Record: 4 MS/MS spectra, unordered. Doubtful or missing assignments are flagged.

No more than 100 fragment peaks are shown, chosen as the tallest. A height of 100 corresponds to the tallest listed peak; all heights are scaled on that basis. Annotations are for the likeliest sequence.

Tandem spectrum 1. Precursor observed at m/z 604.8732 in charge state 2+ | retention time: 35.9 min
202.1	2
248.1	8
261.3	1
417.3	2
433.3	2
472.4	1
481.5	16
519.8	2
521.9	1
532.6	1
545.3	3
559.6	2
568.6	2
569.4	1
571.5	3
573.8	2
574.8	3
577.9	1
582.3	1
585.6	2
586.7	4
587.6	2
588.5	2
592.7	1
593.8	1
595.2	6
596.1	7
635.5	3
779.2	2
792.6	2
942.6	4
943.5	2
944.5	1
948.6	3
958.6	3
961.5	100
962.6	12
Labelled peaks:
635.5	y6
961.5	y9
481.5	y9^2
248.1	b2
942.6	b9
962.6	y9 13C
Leading candidate: LK[Label:13C(6)]PNDLVGVNK[Label:13C(6)]
Chance of being right: 0.65
Measured neutral mass: 1207.732 Da

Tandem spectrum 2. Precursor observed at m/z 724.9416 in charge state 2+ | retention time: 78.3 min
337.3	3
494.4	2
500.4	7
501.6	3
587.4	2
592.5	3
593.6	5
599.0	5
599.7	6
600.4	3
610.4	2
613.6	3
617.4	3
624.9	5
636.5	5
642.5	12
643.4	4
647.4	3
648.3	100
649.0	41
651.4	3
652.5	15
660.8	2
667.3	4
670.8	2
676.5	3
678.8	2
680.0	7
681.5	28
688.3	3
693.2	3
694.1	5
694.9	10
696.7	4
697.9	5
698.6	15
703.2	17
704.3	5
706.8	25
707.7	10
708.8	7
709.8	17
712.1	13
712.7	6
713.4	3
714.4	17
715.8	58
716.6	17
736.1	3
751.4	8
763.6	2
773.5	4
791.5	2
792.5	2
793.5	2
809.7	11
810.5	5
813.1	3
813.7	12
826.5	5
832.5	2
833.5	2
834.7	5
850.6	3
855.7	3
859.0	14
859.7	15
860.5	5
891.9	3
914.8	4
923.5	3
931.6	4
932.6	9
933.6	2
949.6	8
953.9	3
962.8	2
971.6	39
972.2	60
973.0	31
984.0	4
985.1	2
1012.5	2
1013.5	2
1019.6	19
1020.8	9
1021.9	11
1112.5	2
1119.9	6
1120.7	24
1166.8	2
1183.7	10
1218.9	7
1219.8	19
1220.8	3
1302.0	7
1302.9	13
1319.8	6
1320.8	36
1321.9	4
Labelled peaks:
337.3	y3
500.4	y4
698.6	y6
813.7	y7
636.5	b6
751.4	b7
850.6	b8
949.6	b9
1112.5	b10
1183.7	b11
681.5	y6-NH3
832.5	b8-H2O
931.6	b9-H2O
932.6	b9-NH3
649.0	b12^2 or y12-H2O^2
715.8	p-H2O^2
933.6	b9-NH3 13C
Leading candidate: K[Label:13C(6)]TVTSLDVVYALK[Label:13C(6)]
Chance of being right: 0.99
Calculated monoisotopic mass: 1447.8689 Da
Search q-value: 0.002
Protein match: Histone H4 (HHF1, P02309)
Measured neutral mass: 1447.869 Da
Stretches of unproven order: K1-L6, L12-K13

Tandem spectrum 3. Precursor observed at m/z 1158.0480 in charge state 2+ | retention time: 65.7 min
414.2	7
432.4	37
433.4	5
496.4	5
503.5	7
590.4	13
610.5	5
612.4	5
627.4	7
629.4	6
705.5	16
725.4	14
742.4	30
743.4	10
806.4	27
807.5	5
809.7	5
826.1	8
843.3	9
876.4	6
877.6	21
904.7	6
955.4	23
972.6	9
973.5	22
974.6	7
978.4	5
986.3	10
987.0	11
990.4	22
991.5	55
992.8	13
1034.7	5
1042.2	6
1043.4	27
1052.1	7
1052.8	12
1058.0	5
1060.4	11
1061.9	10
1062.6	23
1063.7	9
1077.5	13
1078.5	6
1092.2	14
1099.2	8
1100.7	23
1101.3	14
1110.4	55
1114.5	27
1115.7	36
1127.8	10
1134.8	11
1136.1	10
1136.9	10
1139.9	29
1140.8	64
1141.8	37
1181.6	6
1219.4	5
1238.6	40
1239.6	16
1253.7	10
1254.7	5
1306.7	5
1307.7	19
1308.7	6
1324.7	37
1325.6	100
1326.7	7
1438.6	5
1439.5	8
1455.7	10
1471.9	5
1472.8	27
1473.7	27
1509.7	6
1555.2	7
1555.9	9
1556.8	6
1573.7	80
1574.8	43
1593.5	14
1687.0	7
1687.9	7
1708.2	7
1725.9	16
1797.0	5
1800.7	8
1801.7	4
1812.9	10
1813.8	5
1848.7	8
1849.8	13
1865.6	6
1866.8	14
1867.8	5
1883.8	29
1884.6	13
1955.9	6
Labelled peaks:
1181.6	y12
1238.6	y13
1325.6	y14
1472.8	y15
1573.7	y16
1687.0	y17
1052.1	y21^2
1100.7	y22^2
629.4	b6
742.4	b7
843.3	b8
990.4	b9
1077.5	b10
1307.7	y14-H2O
1455.7	y15-NH3
725.4	b7-NH3
973.5	b9-NH3
1060.4	b10-NH3
1849.8	a19
743.4	b7 13C
974.6	b9-NH3 13C
1078.5	b10 13C
1239.6	y13 13C
1326.7	y14 13C
1473.7	y15 13C
1574.8	y16 13C
1687.9	y17 13C
Leading candidate: DPMGNNITFSGLANATDSAPTSK[Label:13C(6)]
Chance of being right: 0.90
Calculated monoisotopic mass: 2314.0843 Da
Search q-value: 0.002
Protein match: ATP-dependent 6-phosphofructokinase subunit alpha (PFK1, P16861)
Measured neutral mass: 2314.081 Da
Stretches of unproven order: M3-N6, L12-K23

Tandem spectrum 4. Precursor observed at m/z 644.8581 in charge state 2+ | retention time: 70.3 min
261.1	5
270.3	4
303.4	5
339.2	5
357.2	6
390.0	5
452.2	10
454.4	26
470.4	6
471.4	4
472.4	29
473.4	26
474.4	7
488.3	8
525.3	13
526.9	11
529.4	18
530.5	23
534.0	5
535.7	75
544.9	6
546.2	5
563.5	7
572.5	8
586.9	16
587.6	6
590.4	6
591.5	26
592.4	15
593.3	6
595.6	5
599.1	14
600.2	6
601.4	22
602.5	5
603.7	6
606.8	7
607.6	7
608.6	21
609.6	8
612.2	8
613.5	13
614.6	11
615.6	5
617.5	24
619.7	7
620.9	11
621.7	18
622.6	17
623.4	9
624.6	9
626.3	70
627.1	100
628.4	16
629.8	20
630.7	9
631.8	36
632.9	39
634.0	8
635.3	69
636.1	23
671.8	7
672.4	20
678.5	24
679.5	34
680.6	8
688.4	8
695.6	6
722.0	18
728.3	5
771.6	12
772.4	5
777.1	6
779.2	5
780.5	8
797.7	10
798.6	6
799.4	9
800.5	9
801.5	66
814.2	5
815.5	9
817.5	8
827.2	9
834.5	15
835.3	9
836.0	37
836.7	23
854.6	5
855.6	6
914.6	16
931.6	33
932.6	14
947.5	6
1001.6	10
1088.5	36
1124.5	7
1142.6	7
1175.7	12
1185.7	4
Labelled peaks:
454.4	y4
525.3	y5
672.4	y6
801.5	y7
914.6	y8
1001.6	y9
1088.5	y10
544.9	y10^2
1175.7	y11
488.3	b5
617.5	b6
270.3	b3-H2O
357.2	b4-H2O
470.4	b5-H2O
817.5	b8-H2O
Leading candidate: ISSSIEFASLTK[Label:13C(6)]
Chance of being right: 0.99
Calculated monoisotopic mass: 1287.7018 Da
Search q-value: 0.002
Protein match: D-arabinose dehydrogenase [NAD(P)+] heavy chain (ARA1, P38115)
Measured neutral mass: 1287.702 Da
Stretches of unproven order: S9-K12

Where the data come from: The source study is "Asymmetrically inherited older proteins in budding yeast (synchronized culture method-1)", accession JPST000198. Material from Saccharomyces cerevisiae was analysed. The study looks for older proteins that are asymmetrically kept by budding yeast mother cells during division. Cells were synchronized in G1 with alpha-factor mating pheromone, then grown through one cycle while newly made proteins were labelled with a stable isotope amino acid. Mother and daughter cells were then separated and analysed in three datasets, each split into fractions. Proteolysis was carried out with trypsin. MS/MS acquired on LTQ Orbitrap. Low-resolution MS/MS; allow 0.5 m/z on fragment masses.